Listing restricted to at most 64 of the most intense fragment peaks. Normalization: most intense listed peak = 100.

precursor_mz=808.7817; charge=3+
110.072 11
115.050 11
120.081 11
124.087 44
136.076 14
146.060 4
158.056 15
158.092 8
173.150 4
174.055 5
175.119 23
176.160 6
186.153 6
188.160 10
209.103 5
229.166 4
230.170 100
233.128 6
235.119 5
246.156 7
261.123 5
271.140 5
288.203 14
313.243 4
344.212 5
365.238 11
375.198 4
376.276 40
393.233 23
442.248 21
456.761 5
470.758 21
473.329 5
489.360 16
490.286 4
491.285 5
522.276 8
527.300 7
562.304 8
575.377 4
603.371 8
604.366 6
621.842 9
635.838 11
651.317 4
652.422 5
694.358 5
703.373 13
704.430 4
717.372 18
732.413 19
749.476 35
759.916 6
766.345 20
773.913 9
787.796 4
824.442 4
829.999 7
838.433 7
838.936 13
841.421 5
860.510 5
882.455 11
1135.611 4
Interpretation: [+229.1629]-YEEDK[+229.1629]FYLEPYLK[+229.1629], near certain
PTMs: a TMT 6/10/11-plex tag on the N-terminus, a TMT 6/10/11-plex tag on K5 and a TMT 6/10/11-plex tag on K13
Mass error: -0.0 ppm
Intensity explained: 49%
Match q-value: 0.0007
Taxon: Mus musculus
Precursor neutral mass: 2423.323 Da
Labelled peaks: 120.081 imm(F), 136.076 imm(Y), 230.170 tag ion, 365.238 a1, 376.276 y1, 393.233 b1, 489.360 y2, 522.276 b2, 562.304 b5²⁺, 635.838 b6²⁺, 651.317 b3, 652.422 y3, 717.372 b7²⁺, 749.476 y4, 766.345 b4, 773.913 b8²⁺, 829.999 y9²⁺, 838.433 b9²⁺, 838.936 b9²⁺ isotope, 860.510 y5-H2O

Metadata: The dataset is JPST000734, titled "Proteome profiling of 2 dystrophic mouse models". Sample: Mus musculus. Sample conditions: strain: C57BL/6 background; material: tibialis anterior muscle; health: mixed: healthy and Duchenne muscular dystrophy models; multiplexed genotypes: wild type, mdx, mdx52 (3 mice each); fraction: IEF fraction 63. Digestion was done with trypsin. Peptides were fragmented with HCD and the spectra were recorded on Q Exactive.